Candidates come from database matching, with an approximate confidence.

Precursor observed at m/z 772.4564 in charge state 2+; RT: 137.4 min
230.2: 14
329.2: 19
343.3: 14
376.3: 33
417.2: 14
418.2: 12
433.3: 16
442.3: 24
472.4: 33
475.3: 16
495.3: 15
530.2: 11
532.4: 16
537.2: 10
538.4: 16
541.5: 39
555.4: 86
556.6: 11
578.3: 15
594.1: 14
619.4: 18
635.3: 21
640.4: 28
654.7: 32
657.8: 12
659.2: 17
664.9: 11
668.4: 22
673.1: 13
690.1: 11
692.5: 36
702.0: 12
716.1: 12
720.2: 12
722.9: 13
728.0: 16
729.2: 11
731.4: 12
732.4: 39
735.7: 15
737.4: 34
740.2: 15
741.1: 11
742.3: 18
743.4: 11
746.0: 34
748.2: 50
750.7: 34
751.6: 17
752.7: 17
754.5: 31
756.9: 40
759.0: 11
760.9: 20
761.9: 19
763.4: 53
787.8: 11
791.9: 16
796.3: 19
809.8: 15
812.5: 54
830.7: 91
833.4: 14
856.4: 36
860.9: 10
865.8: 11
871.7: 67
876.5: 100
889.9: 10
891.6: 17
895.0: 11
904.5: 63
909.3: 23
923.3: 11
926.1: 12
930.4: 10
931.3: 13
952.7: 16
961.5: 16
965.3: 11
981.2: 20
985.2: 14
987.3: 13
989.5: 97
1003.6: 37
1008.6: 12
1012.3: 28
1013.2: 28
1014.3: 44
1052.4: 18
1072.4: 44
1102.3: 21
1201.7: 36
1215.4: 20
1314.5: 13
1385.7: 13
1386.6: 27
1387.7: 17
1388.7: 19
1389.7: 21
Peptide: [+229.1629]-LEYLQIPPVSR
Certainty: high, 99%
PTMs: a TMT 6/10/11-plex tag on the N-terminus
Precursor error: +0.6 ppm
Bond coverage: 5 of 10
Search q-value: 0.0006
Neutral mass: 1542.898 Da
Explained peaks: 343.3 is b1; 472.4 is b2; 538.4 is y5-NH3; 555.4 is y5; 635.3 is b3; 668.4 is y6; 763.4 is precursor-H2O 2+; 876.5 is b5; 891.6 is y8-H2O; 989.5 is b6; 1201.7 is y10

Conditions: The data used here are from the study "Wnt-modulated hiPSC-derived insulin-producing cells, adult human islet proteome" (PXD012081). The sample originates from Homo sapiens. Protein cleavage by trypsin. Acquisition details: instrument Orbitrap Fusion, fragmentation CID. Fragment masses are of low resolution, good to about 0.5 m/z.